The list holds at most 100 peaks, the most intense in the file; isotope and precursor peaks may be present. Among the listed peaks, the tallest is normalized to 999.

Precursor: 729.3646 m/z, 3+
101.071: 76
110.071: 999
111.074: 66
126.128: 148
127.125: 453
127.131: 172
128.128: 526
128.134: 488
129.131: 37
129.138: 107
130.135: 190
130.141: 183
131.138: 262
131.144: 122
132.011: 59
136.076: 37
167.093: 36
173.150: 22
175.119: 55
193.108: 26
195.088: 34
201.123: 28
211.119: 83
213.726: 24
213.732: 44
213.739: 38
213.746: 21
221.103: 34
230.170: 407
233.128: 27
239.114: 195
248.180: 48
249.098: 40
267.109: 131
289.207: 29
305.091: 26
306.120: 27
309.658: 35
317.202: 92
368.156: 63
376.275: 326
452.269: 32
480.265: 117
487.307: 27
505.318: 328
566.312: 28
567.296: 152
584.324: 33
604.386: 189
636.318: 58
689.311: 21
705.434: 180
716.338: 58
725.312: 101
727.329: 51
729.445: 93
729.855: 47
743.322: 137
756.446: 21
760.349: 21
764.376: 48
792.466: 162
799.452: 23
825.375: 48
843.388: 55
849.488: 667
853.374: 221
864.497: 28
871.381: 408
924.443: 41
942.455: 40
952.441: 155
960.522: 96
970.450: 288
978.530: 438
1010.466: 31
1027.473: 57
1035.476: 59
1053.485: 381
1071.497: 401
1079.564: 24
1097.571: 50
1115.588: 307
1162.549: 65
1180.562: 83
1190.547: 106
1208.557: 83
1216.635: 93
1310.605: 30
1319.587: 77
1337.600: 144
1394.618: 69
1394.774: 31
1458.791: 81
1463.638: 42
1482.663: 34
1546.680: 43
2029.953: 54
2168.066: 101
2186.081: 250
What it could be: no reliable match
Precursor neutral mass: 2185.072 Da

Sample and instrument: Sample organism: Homo sapiens. Experimental condition: material: esophageal biopsy; multiplexed: Barrett's esophagus, paired adjacent normal and non-Barrett's control biopsies. Cleavage enzyme: trypsin. Note that the instrument was Q Exactive HF-X. Peaks come from MaxQuant's processed lists, in which most multiply charged fragments are given as 1+.